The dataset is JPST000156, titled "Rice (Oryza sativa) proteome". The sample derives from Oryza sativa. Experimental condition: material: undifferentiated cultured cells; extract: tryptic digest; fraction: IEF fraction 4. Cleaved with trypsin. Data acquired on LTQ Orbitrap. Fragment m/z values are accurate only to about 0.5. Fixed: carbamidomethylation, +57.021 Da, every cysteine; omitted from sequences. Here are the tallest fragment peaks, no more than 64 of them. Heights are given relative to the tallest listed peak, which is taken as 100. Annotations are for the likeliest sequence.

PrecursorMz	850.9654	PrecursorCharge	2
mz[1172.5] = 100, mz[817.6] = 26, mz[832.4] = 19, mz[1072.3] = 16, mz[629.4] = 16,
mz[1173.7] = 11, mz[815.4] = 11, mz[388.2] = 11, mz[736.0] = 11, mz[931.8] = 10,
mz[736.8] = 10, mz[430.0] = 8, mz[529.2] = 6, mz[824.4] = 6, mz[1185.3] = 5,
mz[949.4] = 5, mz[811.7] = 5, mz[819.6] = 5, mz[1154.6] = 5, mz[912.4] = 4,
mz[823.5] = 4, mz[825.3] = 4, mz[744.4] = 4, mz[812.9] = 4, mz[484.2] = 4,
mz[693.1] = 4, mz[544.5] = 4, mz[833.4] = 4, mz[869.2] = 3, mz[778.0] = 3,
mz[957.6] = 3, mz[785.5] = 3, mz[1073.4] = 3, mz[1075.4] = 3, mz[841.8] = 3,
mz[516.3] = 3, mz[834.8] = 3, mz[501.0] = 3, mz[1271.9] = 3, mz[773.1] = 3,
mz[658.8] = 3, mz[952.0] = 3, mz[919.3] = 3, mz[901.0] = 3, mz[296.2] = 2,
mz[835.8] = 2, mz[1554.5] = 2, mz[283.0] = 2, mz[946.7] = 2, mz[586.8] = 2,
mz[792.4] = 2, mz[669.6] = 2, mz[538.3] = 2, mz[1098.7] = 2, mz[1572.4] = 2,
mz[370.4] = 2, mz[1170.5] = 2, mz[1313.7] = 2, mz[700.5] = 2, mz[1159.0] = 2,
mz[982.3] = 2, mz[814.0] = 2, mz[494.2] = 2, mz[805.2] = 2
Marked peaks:
388.2	y_4
516.3	y_5
629.4	y_6
744.4	y_7
815.4	y_8
538.3	y_10 2+
1172.5	y_11
586.8	y_11 2+
700.5	y_13 2+
430.0	b_4
529.2	b_5
773.1	b_7
957.6	b_9
1072.3	b_10
1313.7	b_12
1154.6	y_11-H2O
1073.4	b_10 M+1
1173.7	y_11 M+1
Leading candidate: VSDQVPFLADLKPSGK (0.99)
Precursor mass error: +1.0 ppm; Intensity explained: 51%; Cleavages seen: 10 of 15; Protein match: dihydroxy-acid dehydratase (Os08g0559600, A3BVR4); Residues: 333-348; Protein's organism: Oryza sativa; Precursor neutral mass: 1699.916 Da; Residues the ladder does not order: V1-D3, P13-K16